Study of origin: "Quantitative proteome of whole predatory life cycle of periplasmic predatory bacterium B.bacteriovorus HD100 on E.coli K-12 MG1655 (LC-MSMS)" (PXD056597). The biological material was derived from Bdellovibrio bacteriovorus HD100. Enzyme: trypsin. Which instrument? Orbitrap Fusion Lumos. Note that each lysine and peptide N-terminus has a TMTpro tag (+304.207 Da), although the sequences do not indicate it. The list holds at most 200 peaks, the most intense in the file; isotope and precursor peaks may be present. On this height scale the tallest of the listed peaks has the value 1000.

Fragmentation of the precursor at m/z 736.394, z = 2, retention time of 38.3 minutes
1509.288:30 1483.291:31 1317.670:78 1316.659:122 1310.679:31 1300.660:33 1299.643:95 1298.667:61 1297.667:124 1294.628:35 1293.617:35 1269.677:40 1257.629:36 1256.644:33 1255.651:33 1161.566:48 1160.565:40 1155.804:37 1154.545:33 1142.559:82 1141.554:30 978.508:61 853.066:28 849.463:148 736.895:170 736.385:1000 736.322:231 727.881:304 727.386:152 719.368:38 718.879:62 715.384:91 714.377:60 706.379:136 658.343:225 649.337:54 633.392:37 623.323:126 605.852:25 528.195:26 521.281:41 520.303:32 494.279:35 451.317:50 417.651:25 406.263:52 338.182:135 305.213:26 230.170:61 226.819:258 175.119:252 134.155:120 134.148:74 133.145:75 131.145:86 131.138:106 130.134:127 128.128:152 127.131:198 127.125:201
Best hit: TNITDEYRR
Chance of being right: 0.99
Not ruled out: none close
Elemental formula: C56[13C]7H103N17[15N]2O21 | Monoisotopic mass: 1470.7751 Da | Cleavages seen: 7 of 8 | Organism: Bdellovibrio bacteriovorus | Measured neutral mass: 1470.773 Da | Stretches of unproven order: T4-D5
Peak labels: y1 (175.119) | y3 (494.279) | y4 (623.323) | b1 (406.263) | b2 (520.303) | b3 (633.392) | b5 (849.463) | b6 (978.508) | b7 (1141.554) | b8 (1297.667) | b8++ (649.337) | a8 (1269.677) | precursor-H2O++ (727.386) | precursor-NH3++ (727.881) | tag ion (305.213) | tag reporter (127.125) | tag reporter (127.131) | tag reporter (128.128) | tag reporter (130.134) | tag reporter (131.138) | tag reporter (131.145) | tag reporter (133.145) | tag reporter (134.148) | tag reporter (134.155) | b8 isotope (1298.667)